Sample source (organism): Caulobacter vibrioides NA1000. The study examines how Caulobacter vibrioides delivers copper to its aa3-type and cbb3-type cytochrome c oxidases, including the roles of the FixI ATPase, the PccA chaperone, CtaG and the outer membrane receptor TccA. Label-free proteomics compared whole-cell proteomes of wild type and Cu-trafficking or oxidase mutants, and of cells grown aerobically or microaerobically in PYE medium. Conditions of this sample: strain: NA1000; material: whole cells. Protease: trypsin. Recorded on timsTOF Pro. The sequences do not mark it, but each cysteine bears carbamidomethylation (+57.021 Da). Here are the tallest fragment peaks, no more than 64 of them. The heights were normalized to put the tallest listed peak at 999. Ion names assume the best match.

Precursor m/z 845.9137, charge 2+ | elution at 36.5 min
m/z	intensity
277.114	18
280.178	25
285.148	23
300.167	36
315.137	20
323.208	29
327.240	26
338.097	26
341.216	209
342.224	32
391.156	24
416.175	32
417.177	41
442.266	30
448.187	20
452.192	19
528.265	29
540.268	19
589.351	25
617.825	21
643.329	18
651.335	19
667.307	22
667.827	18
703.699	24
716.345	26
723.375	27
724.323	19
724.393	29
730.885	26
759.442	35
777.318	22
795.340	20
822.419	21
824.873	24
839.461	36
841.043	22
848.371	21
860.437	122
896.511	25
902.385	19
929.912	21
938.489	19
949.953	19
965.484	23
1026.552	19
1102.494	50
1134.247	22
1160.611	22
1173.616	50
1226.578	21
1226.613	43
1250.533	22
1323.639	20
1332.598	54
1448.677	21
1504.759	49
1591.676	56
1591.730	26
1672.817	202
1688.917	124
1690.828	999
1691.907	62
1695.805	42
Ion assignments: 323.21 [y_3-H2O]; 341.22 [y_3]; 391.16 [b_4]; 442.27 [y_4]; 667.31 [b_12-NH3++]; 724.32 [b_13++]; 759.44 [y_7]; 777.32 [b_7-H2O]; 795.34 [b_7]; 896.51 [y_8]; 1102.49 [b_10]; 1332.60 [b_12-H2O]; 1504.76 [y_13]; 1690.83 [prec]
Likeliest peptide: EGGFQFEHAVFTPPK (confidence 99%)
Mods: none
Monoisotopic mass: 1689.8151 Da
Precursor mass error: -1.3 ppm
Intensity explained: 48%
Bond coverage: 8 of 14
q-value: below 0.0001
Protein: Protein-glutamine gamma-glutamyltransferase-like C-terminal domain-containing protein (CCNA_03887, A0A0H3IA71)
Organism: Caulobacter vibrioides
Measured neutral mass: 1689.813 Da
Probably mixed in: TQADILWHASNLYR (2+, m/z 844.43): 416.18 [b_4]; 723.38 [y_6]; 860.44 [y_7]; 965.48 [b_8]